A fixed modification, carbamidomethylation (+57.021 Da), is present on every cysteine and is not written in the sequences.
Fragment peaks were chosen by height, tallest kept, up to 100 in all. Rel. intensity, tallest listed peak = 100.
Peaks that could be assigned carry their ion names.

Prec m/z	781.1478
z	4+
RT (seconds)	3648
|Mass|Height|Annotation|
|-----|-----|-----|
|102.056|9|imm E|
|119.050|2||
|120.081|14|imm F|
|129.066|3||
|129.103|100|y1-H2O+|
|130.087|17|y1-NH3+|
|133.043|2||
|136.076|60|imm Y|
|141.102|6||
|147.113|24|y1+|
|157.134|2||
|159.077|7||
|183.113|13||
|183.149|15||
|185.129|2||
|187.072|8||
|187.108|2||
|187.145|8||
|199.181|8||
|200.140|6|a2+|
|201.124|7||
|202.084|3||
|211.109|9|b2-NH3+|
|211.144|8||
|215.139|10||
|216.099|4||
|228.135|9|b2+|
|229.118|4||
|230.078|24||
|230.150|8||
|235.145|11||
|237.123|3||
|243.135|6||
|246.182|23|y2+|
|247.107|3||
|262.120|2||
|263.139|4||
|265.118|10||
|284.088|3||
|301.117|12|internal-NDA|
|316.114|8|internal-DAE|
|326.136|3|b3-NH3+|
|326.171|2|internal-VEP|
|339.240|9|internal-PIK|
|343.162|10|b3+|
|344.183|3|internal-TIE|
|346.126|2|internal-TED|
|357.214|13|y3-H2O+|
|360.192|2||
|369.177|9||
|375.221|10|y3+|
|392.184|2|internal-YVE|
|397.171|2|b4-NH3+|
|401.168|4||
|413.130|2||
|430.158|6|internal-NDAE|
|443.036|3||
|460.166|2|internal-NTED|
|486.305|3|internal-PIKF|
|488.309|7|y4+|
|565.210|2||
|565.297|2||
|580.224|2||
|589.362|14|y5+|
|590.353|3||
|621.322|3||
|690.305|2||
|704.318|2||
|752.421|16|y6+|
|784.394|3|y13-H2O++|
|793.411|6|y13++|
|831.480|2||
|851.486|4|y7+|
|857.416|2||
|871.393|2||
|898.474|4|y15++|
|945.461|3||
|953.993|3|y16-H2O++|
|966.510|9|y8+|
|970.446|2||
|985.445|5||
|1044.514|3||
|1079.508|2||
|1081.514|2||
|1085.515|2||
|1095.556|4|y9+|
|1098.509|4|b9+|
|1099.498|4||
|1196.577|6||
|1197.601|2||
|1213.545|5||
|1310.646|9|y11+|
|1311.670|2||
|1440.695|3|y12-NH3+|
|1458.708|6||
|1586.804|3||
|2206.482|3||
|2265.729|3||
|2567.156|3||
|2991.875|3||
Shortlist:
1) INDAEYTKYVEPIKFNTEDVYTIEVK	0.99
Calculated mass: 3120.5543 Da | Share of listed intensity explained: 60% | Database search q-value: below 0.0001 | Measured neutral mass: 3120.562 Da | Residues the ladder does not order: I1-N2, A4-Y9, V10-E11, P12-I13, K14-F15, N16-T17

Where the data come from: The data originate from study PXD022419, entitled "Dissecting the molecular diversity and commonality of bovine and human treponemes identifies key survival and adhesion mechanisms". Proteolytic enzyme: trypsin. Measurements were performed with Q Exactive as the instrument.